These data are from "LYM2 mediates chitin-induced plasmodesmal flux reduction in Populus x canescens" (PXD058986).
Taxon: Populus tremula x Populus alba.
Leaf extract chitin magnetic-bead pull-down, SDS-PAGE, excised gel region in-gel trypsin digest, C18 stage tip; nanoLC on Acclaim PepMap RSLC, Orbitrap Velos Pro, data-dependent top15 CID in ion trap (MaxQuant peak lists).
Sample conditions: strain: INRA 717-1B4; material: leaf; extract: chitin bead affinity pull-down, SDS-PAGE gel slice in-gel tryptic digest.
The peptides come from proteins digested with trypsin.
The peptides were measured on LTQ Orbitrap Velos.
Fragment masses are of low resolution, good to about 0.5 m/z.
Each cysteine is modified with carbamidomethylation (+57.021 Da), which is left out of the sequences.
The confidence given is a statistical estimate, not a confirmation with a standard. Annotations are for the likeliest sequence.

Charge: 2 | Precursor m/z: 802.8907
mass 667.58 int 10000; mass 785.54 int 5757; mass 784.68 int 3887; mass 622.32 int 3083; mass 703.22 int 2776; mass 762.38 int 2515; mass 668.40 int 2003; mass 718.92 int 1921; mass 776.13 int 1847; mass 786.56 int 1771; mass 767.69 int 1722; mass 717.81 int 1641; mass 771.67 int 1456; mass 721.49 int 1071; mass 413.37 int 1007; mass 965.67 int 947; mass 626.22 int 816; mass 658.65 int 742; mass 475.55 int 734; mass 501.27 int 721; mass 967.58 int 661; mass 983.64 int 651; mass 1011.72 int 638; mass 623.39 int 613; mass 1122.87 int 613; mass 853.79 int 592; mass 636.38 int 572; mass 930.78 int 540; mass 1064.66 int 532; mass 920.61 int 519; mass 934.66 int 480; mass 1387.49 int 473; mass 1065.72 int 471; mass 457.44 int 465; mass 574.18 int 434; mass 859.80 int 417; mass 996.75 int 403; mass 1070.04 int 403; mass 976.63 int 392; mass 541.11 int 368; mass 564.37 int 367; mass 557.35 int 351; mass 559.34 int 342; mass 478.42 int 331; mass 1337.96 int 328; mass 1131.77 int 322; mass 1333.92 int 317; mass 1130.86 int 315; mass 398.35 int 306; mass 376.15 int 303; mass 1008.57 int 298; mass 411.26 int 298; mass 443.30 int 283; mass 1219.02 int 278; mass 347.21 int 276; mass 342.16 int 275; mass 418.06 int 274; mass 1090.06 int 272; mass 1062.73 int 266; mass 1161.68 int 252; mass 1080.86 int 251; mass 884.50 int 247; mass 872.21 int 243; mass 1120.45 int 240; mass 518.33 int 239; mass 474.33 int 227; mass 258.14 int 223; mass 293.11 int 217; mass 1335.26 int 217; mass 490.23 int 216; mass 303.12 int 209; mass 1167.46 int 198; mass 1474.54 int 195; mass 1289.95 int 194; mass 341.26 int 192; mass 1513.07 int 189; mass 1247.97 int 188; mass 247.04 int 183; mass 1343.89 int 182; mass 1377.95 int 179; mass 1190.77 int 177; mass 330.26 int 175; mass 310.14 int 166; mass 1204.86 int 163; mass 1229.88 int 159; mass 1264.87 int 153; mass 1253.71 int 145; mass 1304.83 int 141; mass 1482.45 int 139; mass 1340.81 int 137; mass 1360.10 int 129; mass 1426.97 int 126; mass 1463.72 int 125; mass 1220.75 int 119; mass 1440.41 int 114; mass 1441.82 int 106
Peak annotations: 376.15 = y3+ +NSR; 622.32 = y5+ +FV; 721.49 = y6+ +V; 967.58 = y8+ +M(ox)V; 1064.66 = y9+ +P; 1333.92 = y12+ +PDG; 667.58 = y12++; 703.22 = y13++ +A; 785.54 = b8+; 884.50 = b9+ +V; 983.64 = b10+ +V; 457.44 = y4-H2O+; 965.67 = b10-H2O+; 623.39 = y5+ 13C; 786.56 = b8+ 13C
Call: EAAPDGPM(ox)VVFVNSR
Estimated confidence: 99%
Alternative assignments: none found
Formula: C69H109N19O23S; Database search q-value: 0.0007; Neutral mass: 1603.767 Da; Residues the ladder does not order: E1-A2, P4-G6, F11-V12, N13-R15